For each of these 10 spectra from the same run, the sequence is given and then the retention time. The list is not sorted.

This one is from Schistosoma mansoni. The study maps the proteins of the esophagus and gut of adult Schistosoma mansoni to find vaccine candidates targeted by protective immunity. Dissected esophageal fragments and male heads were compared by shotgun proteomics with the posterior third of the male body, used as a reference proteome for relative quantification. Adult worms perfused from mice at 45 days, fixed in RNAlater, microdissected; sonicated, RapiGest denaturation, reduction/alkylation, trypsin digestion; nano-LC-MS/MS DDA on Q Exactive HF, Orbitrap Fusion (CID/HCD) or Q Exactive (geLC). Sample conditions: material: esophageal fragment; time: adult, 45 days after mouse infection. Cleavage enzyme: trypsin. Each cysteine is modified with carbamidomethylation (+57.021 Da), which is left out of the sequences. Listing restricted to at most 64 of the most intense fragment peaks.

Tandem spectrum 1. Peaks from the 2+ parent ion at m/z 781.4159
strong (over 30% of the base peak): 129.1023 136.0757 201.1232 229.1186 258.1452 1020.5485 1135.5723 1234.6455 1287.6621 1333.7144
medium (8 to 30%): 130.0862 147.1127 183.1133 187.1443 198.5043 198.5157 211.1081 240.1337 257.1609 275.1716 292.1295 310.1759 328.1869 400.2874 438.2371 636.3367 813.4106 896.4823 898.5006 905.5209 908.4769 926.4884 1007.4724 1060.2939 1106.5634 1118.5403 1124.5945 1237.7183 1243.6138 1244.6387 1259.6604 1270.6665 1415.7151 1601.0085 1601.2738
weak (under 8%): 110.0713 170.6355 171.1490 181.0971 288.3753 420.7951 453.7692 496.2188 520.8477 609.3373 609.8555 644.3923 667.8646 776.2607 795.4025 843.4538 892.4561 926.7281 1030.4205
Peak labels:
ion	m/z
y1 +K	147.1127
y2 +Q	275.1716
y3 +Y	438.2371
y5 +PT	636.3367
y7 +RL	905.5209
y8 +D	1020.5485
y9 +D	1135.5723
y10 +V	1234.6455
y11 +V	1333.7144
b2 +EV	229.1186
b3 +V	328.1869
b7	813.4106
b8 +L	926.4884
b10 +PT	1124.5945
b11 +Y	1287.6621
b12 +Q	1415.7151
y1-H2O	129.1023
y1-NH3	130.0862
y2-H2O	257.1609
y2-NH3	258.1452
y9-NH3	1118.5403
b2-H2O	211.1081
b3-H2O	310.1759
b7-H2O	795.4025
b8-H2O	908.4769
a2	201.1232
a8	898.5006
a11	1259.6604
internal YQ	292.1295
imm(Y)	136.0757
Top hit: EVVVDDRLPTYQK, 99%
Elution time: 38.7 minutes

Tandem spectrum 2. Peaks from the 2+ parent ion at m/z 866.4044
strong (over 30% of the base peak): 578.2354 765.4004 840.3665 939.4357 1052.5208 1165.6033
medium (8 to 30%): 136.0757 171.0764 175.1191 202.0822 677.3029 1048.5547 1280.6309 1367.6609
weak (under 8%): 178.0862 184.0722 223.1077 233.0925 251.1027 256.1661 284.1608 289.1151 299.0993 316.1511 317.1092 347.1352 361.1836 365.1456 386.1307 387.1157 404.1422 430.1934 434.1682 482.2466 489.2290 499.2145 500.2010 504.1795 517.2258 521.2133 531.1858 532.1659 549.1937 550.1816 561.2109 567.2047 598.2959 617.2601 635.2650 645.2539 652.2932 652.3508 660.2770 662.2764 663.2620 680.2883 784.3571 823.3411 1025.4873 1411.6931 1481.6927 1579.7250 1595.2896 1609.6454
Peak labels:
ion	m/z
y1 +R	175.1191
y3 +GE	361.1836
y4 +C	521.2133
y5 +G	578.2354
y6 +V	677.3029
y7 +Y	840.3665
y8 +V	939.4357
y9 +I	1052.5208
y10 +I	1165.6033
y11 +D	1280.6309
y12 +S	1367.6609
y13 +N	1481.6927
b2 +YS	251.1027
b3 +N	365.1456
b5 +SD	567.2047
b6 +I	680.2883
y5-NH3	561.2109
y6-NH3	660.2770
y7-NH3	823.3411
b2-H2O	233.0925
b3-H2O	347.1352
b4-H2O	434.1682
b5-H2O	549.1937
b5-NH3	550.1816
b6-H2O	662.2764
b6-NH3	663.2620
a2	223.1077
a6	652.2932
internal SN-H2O	184.0722
internal SN	202.0822
internal SNS	289.1151
internal NSD-H2O	299.0993
internal SDI	316.1511
internal NSD	317.1092
internal SNSD	404.1422
internal NSDI	430.1934
imm(Y)	136.0757
Top hit: YSNSDIIVYVGCGER, 99%
Elution time: 52.0 minutes

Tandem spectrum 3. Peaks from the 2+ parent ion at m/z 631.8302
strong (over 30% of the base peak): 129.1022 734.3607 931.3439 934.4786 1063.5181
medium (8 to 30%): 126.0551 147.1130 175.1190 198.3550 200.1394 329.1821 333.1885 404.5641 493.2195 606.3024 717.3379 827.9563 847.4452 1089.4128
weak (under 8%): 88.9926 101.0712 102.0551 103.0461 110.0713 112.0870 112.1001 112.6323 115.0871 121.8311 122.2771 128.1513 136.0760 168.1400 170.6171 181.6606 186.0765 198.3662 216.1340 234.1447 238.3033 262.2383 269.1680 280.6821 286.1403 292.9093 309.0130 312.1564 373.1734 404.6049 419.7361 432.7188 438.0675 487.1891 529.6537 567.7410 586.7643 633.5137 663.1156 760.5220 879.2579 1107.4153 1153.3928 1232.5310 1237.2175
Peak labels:
ion	m/z
y1 +R	175.1190
y4 +SCA	493.2195
y5 +L	606.3024
y6 +Q	734.3607
y7 +I	847.4452
y8 +S	934.4786
y9 +E	1063.5181
b2 +AK	200.1394
b3 +E	329.1821
y6-NH3	717.3379
b3-NH3	312.1564
imm(Q)	101.0712
imm(E)	102.0551
imm(R-NH3)	112.0870
Top hit: AKESIQLSCAR, 98%
Elution time: 24.9 minutes

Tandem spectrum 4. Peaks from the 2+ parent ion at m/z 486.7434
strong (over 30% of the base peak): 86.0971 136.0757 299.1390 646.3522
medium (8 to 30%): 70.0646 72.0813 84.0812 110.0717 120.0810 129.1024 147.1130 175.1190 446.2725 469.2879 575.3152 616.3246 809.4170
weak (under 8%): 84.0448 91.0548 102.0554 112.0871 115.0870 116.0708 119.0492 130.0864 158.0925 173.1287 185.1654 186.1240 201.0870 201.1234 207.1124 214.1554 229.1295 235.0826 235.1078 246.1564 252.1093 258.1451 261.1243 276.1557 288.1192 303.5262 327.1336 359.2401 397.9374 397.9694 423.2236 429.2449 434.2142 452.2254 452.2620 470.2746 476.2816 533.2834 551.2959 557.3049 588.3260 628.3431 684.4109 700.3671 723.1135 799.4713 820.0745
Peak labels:
ion	m/z
y1 +R	175.1190
y2 +A	246.1564
y3 +I	359.2401
y4 +S	446.2725
y5 +E	575.3152
y6 +A	646.3522
y7 +Y	809.4170
b2 +YY	327.1336
y1-NH3	158.0925
y2-NH3	229.1295
y4-NH3	429.2449
y5-H2O	557.3049
y6-H2O	628.3431
a2	299.1390
internal SI-CO	173.1287
internal AE	201.0870
internal SI	201.1234
internal YA-CO	207.1124
internal YA	235.1078
internal AES	288.1192
imm(E-H2O)	84.0448
imm(L/I)	86.0971
imm(E)	102.0554
imm(R-NH3)	112.0871
imm(Y)	136.0757
Top hit: YYAESIAR, 99%
Elution time: 30.3 minutes

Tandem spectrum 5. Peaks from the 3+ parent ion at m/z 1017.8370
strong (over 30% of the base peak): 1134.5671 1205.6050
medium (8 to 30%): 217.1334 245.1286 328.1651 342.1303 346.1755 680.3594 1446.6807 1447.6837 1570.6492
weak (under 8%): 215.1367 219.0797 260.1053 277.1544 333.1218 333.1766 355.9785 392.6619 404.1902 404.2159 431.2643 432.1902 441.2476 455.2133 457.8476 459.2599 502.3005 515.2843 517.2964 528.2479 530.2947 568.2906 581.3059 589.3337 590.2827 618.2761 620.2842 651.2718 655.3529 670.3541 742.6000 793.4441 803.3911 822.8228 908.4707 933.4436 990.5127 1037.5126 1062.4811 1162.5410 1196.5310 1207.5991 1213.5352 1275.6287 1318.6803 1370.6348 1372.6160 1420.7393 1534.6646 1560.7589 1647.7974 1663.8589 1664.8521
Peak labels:
ion	m/z
y3 +GEK	333.1766
y4 +A	404.2159
y5 +L	517.2964
y6 +Y	680.3594
y7 +I	793.4441
y8 +D	908.4707
y9 +E	1037.5126
y10 +P	1134.5671
y11 +A	1205.6050
y12 +L	1318.6803
y15 +PFT	1663.8589
b2 +AM[Oxidation]	219.0797
b3 +N	333.1218
b4 +V	432.1902
b5-NH3	528.2479
b13-H2O	1370.6348
internal TL	215.1367
internal PF-CO	217.1334
internal PF	245.1286
internal IY	277.1544
internal TPF-H2O	328.1651
internal PED	342.1303
internal TPF	346.1755
internal NVLN	441.2476
internal PEDI	455.2133
internal PFTL	459.2599
internal PFTLA	530.2947
internal PEDIY	618.2761
Top hit: AM[Oxidation]NVLNNNETLGTPFTLAPEDIYLAGEK, 99%
Elution time: 73.6 minutes

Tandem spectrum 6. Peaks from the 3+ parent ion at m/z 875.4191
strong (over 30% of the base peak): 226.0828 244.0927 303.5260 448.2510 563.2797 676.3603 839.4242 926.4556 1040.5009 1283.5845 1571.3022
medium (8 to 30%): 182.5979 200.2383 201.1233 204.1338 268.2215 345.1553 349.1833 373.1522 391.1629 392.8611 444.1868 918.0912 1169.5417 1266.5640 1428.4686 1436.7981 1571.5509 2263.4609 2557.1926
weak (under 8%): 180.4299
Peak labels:
ion	m/z
y3 +SSR	349.1833
y4 +V	448.2510
y5 +D	563.2797
y6 +L	676.3603
y7 +Y	839.4242
y8 +S	926.4556
y9 +N	1040.5009
y10 +E	1169.5417
y11 +N	1283.5845
b2 +EN	244.0927
b3 +F	391.1629
y11-NH3	1266.5640
b2-H2O	226.0828
b3-H2O	373.1522
b4-H2O	444.1868
internal SI	201.1233
Top hit: ENFAGCIHSILVNENSYLDVSSR, 99%
Elution time: 68.6 minutes

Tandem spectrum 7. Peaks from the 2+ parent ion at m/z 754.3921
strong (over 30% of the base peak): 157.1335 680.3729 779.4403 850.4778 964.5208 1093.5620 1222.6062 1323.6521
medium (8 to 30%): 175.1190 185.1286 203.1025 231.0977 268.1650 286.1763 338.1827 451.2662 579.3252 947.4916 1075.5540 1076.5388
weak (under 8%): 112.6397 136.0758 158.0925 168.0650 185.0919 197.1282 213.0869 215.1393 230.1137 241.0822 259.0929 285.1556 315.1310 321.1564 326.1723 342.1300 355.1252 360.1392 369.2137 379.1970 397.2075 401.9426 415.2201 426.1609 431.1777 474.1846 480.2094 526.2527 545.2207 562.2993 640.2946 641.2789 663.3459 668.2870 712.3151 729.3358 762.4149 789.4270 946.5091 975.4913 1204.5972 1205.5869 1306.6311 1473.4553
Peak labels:
ion	m/z
y1 +R	175.1190
y2 +Y	338.1827
y3 +L	451.2662
y4 +Q	579.3252
y5 +T	680.3729
y6 +V	779.4403
y7 +A	850.4778
y8 +N	964.5208
y9 +E	1093.5620
y10 +E	1222.6062
y11 +T	1323.6521
b2 +AL	185.1286
b3 +T	286.1763
b4 +E	415.2201
b7 +ENA	729.3358
y1-NH3	158.0925
y2-NH3	321.1564
y4-NH3	562.2993
y5-NH3	663.3459
y6-NH3	762.4149
y8-H2O	946.5091
y8-NH3	947.4916
y9-H2O	1075.5540
y9-NH3	1076.5388
y10-H2O	1204.5972
y10-NH3	1205.5869
y11-NH3	1306.6311
b3-H2O	268.1650
b4-H2O	397.2075
b5-H2O	526.2527
b6-H2O	640.2946
b6-NH3	641.2789
b7-NH3	712.3151
a2	157.1335
internal LT-H2O	197.1282
internal TE-CO	203.1025
internal TE-H2O	213.0869
internal LT	215.1393
internal TQ	230.1137
internal TE	231.0977
internal EE-H2O	241.0822
internal EE	259.0929
internal NAV	285.1556
internal ENA	315.1310
internal TEE-H2O	342.1300
internal TEE	360.1392
internal TEEN	474.1846
imm(Y)	136.0758
Top hit: ALTEENAVTQLYR, 99%
Elution time: 47.8 minutes

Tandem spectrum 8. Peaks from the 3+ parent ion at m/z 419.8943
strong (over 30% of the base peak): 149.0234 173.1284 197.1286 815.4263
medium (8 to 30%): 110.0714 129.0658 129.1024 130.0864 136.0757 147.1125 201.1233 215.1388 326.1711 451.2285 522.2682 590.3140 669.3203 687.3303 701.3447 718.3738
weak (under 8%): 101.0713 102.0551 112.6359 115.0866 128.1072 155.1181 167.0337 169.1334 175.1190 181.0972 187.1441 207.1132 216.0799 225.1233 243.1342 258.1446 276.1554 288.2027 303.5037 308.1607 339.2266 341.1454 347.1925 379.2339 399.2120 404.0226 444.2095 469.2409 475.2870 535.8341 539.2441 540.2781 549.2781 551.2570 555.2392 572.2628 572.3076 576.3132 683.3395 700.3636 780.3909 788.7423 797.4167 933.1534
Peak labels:
ion	m/z
y1 +K	147.1125
y2 +E	276.1554
y3 +A	347.1925
y4 +K	475.2870
y5 +D	590.3140
y6 +Q	718.3738
y7 +P	815.4263
b2 +EI	243.1342
y1-H2O	129.1024
y1-NH3	130.0864
y2-H2O	258.1446
y5-H2O	572.3076
y6-H2O	700.3636
y6-NH3	701.3447
y7-H2O	797.4167
y7-H2O++	399.2120
b2-H2O	225.1233
b3-H2O	326.1711
a1	102.0551
a2	215.1388
internal VP-CO	169.1334
internal TV-CO	173.1284
internal VP	197.1286
internal TV	201.1233
internal PQD	341.1454
internal DKAE	444.2095
internal PQDK	469.2409
internal PQDKA	540.2781
internal PQDKAE	669.3203
imm(Q)	101.0713
Top hit: EITVPQDKAEK, 99%
Elution time: 23.3 minutes

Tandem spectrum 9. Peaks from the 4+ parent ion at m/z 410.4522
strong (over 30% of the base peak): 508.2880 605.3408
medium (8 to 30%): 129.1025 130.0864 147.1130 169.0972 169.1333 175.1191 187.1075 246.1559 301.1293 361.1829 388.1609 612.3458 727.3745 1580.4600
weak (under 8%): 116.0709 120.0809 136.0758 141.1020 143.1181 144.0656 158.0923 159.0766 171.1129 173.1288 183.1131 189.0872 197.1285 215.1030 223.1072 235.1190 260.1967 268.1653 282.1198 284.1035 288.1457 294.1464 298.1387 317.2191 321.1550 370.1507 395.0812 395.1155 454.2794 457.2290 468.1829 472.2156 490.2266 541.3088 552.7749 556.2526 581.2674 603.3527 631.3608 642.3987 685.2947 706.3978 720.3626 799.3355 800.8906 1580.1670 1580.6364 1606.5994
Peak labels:
ion	m/z
y1 +K	147.1130
y2 +I	260.1967
y3 +G	317.2191
y4 +H	454.2794
y5 +S	541.3088
y6 +A	612.3458
y7 +D	727.3745
b3 +SYH	388.1609
b5 +PA	556.2526
b6 +E	685.2947
b7 +N	799.3355
y1-H2O	129.1025
y1-NH3	130.0864
b3-H2O	370.1507
a2	223.1072
internal SHG	282.1198
internal PAE	298.1387
imm(Y)	136.0758
Top hit: SYHPAENLDASHGIK, 99%
Elution time: 28.3 minutes

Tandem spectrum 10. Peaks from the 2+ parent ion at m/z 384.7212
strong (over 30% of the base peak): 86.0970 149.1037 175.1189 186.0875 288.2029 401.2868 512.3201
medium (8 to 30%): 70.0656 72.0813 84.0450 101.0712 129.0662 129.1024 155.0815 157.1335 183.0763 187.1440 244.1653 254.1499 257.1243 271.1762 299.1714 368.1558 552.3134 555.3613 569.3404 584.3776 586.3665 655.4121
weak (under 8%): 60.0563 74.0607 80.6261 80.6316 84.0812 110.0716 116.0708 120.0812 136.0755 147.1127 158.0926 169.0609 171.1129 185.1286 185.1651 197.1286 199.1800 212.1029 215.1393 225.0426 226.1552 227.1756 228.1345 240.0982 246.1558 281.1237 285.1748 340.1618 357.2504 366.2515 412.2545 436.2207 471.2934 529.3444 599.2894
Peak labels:
ion	m/z
y1 +R	175.1189
y2 +L	288.2029
y3 +L	401.2868
y4 +Q	529.3444
y5 +G	586.3665
b2 +[Gln->pyro-Glu]-QA	183.0763
b3 +G	240.0982
b4 +Q	368.1558
y1-NH3	158.0926
y2-NH3	271.1762
y4-NH3	512.3201
y5-NH3	569.3404
y5-NH3++	285.1748
a1	84.0450
a2	155.0815
a3	212.1029
a4	340.1618
internal AG	129.0662
internal GQ	186.0875
internal LL-CO	199.1800
internal LL	227.1756
internal AGQ	257.1243
internal GQL	299.1714
imm(L/I)	86.0970
imm(Q)	101.0712
Top hit: [Gln->pyro-Glu]-QAGQLLR, 99%
Apparently also in the isolation window: LAINLPK (2+), giving y1 147.1127, b2 185.1286, y2 244.1653, y3 357.2504, b4 412.2545, y4 471.2934, y5 584.3776, y6 655.4121
Elution time: 43.1 minutes